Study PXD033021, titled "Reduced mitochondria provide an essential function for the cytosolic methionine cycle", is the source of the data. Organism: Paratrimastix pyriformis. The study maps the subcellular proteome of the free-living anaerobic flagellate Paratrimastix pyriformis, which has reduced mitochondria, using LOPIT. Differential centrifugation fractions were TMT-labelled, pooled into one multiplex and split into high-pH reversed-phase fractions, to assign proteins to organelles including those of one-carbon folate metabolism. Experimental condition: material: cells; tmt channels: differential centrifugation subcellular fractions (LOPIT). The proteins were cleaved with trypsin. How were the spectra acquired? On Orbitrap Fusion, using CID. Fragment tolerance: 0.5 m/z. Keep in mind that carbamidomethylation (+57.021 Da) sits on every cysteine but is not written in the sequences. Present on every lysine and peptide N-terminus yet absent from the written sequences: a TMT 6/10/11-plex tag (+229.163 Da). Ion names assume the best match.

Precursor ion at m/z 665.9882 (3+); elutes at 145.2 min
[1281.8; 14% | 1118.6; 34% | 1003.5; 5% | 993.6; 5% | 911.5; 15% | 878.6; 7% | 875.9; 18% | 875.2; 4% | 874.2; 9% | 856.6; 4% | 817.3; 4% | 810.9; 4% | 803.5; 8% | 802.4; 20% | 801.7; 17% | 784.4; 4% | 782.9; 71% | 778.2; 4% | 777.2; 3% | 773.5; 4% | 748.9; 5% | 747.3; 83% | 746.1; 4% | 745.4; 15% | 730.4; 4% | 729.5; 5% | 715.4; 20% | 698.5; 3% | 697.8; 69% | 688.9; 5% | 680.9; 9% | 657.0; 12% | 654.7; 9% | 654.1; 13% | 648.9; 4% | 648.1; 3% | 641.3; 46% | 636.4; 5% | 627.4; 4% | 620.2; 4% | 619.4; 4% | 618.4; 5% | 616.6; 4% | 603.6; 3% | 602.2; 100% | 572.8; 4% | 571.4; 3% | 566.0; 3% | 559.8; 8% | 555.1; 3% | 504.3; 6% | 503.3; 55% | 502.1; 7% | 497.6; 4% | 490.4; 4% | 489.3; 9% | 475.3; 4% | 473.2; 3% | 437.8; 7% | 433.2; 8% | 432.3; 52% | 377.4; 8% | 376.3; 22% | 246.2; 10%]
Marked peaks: 246.2 y2+ +AR; 432.3 y3+ +W; 503.3 y4+ +A; 602.2 y5+ +V; 715.4 y6+ +I; 878.6 y7+ +Y; 993.6 y8+ +D; 497.6 y8++; 654.7 y11++ +DAE; 874.2 b6+; 1003.5 b7+ +E; 1118.6 b8+ +D; 559.8 b8++; 1281.8 b9+ +Y; 641.3 b9++; 697.8 b10++ +I; 747.3 b11++ +V; 782.9 b12++ +A; 875.9 b13++ +W; 911.5 b14++ +A; 433.2 y3+ M+1; 504.3 y4+ M+1; 875.2 b6+ M+1
Candidate sequences:
1) DLDDDAEDYIVAWAR (secure)
Modified residues: only the fixed ones
Chemical formula: C85[13C]4H131N20[15N]O31
Calculated mass: 1994.9424 Da
From protein: Uncharacterized protein (PAPYR_3836, A0ABQ8ULP8)
Position in protein: 78-92
Neutral mass: 1994.943 Da
Order not shown by the fragments: D1-D4, D5-A6